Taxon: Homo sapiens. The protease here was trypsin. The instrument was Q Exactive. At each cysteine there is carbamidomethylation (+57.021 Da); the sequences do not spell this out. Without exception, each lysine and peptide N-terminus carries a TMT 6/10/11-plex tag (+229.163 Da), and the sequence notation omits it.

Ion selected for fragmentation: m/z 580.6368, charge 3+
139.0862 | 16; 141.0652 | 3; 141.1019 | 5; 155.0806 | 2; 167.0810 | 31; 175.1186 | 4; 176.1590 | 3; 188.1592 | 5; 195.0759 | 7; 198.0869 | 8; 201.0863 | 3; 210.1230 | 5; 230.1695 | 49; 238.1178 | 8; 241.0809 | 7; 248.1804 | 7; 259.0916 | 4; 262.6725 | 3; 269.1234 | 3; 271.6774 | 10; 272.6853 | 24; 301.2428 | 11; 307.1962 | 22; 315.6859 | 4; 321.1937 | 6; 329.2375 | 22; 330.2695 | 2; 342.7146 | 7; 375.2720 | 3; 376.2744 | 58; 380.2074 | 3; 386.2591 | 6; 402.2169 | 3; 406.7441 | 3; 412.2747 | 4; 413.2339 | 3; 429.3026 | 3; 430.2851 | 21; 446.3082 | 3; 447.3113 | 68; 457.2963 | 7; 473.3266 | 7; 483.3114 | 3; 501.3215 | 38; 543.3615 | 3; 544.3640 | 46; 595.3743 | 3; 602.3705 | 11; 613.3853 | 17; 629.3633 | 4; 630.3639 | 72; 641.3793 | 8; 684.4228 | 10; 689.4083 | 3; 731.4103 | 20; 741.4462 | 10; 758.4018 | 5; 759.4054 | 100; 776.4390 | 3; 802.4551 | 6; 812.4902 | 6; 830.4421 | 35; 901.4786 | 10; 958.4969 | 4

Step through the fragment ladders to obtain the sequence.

The precursor ion at m/z 580.6368 carries charge 3+, so its neutral mass is 1738.889 Da.

y ions read from the C-terminal end; the starting point is water plus a proton (19.018):
y1 376.2744: +357.2566 = K(+229.16)
y2 447.3113: +71.0369 = A
y3 544.3640: +97.0527 = P
Gap from the last y ion to MH+: 1195.53 = a gap (residues unknown)

b ions, from the N-terminus, starting at a proton (1.007):
b1 329.2375: +328.2302 = V with the terminal +229.16
b2 430.2851: +101.0476 = T
b3 501.3215: +71.0364 = A
b4 630.3639: +129.0424 = E
b5 759.4054: +129.0415 = E
b6 830.4421: +71.0367 = A
b7 901.4786: +71.0365 = A
b8 958.4969: +57.0183 = G

The complement of y 544.3640 lies 238.04 from b 958.4969: a gap (residues unknown)

From these steps alone: VTAEEAAG<238.04>PAK.

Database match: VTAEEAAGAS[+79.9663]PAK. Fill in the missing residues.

Gap 238.04 -> AS[+79.9663] (238.035)
Its calculated mass is 1738.891 Da, and the precursor gives 1738.889.

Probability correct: 0.99
Ion assignments: {"y1": 376.2744, "y2": 447.3113, "y3": 544.3640, "y3++": 272.6853, "b1": 329.2375, "b2": 430.2851, "b3": 501.3215, "b4": 630.3639, "b5": 759.4054, "b6": 830.4421, "b7": 901.4786, "b8": 958.4969, "y2-H2O": 429.3026, "y4-H3PO4": 613.3853, "y4-H3PO4++": 307.1962, "y5-H3PO4": 684.4228, "y5-H3PO4++": 342.7146, "y6-H3PO4": 741.4462, "y7-H3PO4++": 406.7441, "b2-H2O": 412.2747, "b3-H2O": 483.3114, "a1": 301.2428, "a3": 473.3266, "a4": 602.3705, "a5": 731.4103, "int. AE": 201.0863, "int. EE-H2O": 241.0809, "int. EE": 259.0916, "intact tag": 230.1695}